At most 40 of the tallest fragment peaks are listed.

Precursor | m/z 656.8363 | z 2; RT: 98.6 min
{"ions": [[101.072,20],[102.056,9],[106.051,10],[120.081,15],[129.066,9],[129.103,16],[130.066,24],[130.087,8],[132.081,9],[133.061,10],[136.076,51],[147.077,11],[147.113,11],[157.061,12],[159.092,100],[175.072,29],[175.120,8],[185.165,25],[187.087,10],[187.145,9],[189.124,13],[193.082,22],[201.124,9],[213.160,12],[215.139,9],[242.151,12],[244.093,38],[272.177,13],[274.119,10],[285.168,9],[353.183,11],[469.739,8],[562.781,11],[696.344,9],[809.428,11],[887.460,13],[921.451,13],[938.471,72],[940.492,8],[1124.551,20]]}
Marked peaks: {"y2": 189.124, "b2": 285.168, "b6": 696.344, "b7": 809.428, "b8": 938.471, "b8++": 469.739, "b9": 1124.551, "b9++": 562.781, "b8-NH3": 921.451, "a1": 101.072, "immonium E": 102.056, "immonium W": 159.092}
Peptide call: QRPEQGLEWIG, probability 99%
Formula: C58H89N17O18 | Theoretical neutral mass: 1311.6571 Da | Error: +0.7 ppm | Matched intensity: 41% | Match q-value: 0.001 | Measured neutral mass: 1311.658 Da | Termini: one end was not made by the enzyme

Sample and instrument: Digestion of the proteins employed trypsin. Mass spectrometer Q Exactive HF, fragmentation HCD.